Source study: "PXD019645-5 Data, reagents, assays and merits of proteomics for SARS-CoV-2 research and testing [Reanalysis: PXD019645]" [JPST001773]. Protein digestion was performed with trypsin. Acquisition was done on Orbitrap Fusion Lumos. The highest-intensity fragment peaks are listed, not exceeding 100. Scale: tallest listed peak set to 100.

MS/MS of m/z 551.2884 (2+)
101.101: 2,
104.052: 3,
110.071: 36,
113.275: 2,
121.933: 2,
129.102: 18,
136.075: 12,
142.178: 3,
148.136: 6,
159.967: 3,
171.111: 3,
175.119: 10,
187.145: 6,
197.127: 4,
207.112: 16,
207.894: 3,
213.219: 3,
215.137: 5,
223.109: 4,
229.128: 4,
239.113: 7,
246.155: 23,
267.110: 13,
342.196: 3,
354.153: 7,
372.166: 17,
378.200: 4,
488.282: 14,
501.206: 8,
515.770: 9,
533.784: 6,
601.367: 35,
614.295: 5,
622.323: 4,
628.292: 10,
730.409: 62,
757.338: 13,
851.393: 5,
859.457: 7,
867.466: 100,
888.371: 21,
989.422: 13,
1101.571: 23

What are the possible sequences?
AYHELLEAR - 99%

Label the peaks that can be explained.
110.071,Imm-H
136.075,Imm-Y
175.119,y1
207.112,a2
229.128,y2-NH3
239.113,int. HE-CO
246.155,y2
267.110,int. HE
354.153,b3-H2O
372.166,b3
488.282,y4
501.206,b4
515.770,y8^2
601.367,y5
614.295,b5
730.409,y6
867.466,y7
1101.571,parent

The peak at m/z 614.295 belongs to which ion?
The signal at m/z 614.295 corresponds to b5, namely the first 5 residues (AYHEL), charge 1+.

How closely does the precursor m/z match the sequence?
By calculation the m/z is 551.2880, which means an error of +0.7 ppm.

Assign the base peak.
Peak m/z 867.466 -> y7: the last 7 residues (HELLEAR), charge 1+.